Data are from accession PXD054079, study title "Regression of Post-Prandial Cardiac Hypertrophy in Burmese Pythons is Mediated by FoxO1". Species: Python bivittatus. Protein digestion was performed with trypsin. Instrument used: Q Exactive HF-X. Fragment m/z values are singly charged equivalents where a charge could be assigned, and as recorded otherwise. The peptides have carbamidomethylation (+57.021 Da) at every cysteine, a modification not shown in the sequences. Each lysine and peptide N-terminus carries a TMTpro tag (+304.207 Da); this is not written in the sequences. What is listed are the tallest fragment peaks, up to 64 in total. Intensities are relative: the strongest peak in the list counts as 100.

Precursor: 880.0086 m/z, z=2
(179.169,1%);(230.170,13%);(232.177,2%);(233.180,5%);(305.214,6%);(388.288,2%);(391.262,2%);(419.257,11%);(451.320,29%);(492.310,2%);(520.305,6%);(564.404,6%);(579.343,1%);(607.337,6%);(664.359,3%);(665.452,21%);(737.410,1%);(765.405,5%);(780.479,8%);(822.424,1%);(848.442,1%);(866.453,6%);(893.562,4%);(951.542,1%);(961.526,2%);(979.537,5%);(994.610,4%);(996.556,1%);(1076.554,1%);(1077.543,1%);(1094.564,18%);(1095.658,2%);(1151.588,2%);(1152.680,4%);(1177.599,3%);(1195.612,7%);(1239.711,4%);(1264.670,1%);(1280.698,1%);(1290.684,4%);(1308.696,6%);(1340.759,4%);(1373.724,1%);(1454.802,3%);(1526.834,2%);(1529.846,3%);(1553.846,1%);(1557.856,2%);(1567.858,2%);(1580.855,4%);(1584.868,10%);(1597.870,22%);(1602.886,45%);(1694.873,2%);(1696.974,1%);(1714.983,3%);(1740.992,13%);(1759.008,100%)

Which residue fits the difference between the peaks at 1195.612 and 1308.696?
The difference is 113.084, which corresponds to leucine or isoleucine (L/I), residue mass 113.084.

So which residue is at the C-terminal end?
K = lysine.

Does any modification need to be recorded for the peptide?
Nope.

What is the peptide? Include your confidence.
- NTSGTTLDTIK, 0.99

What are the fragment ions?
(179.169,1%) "unknown";(230.170,13%) "unknown";(232.177,2%) "unknown";(233.180,5%) "unknown";(305.214,6%) "intact tag";(388.288,2%) "unknown";(391.262,2%) "a1";(419.257,11%) "b1";(451.320,29%) "y1";(492.310,2%) "a2";(520.305,6%) "b2";(564.404,6%) "y2";(579.343,1%) "a3";(607.337,6%) "b3";(664.359,3%) "b4";(665.452,21%) "y3";(737.410,1%) "a5";(765.405,5%) "b5";(780.479,8%) "y4";(822.424,1%) "unknown";(848.442,1%) "b6-18";(866.453,6%) "b6";(893.562,4%) "y5";(951.542,1%) "a7";(961.526,2%) "b7-18";(979.537,5%) "b7";(994.610,4%) "y6";(996.556,1%) "unknown";(1076.554,1%) "b8-18";(1077.543,1%) "b8-17";(1094.564,18%) "b8";(1095.658,2%) "y7";(1151.588,2%) "unknown";(1152.680,4%) "y8";(1177.599,3%) "b9-18";(1195.612,7%) "b9";(1239.711,4%) "y9";(1264.670,1%) "unknown";(1280.698,1%) "a10";(1290.684,4%) "b10-18";(1308.696,6%) "b10";(1340.759,4%) "y10";(1373.724,1%) "unknown";(1454.802,3%) "unknown";(1526.834,2%) "unknown";(1529.846,3%) "unknown";(1553.846,1%) "unknown";(1557.856,2%) "unknown";(1567.858,2%) "unknown";(1580.855,4%) "unknown";(1584.868,10%) "unknown";(1597.870,22%) "unknown";(1602.886,45%) "unknown";(1694.873,2%) "unknown";(1696.974,1%) "unknown";(1714.983,3%) "unknown";(1740.992,13%) "unknown";(1759.008,100%) "precursor"

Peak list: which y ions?
y1, y2, y3, y4, y5, y6, y7, y8, y9 and y10.

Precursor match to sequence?
Theoretical m/z 880.0083; mass error +0.4 ppm.

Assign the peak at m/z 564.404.
The annotation at m/z 564.404 is y2, which stands for the last 2 residues (IK), charge 1+.

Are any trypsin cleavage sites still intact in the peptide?
Count: 0.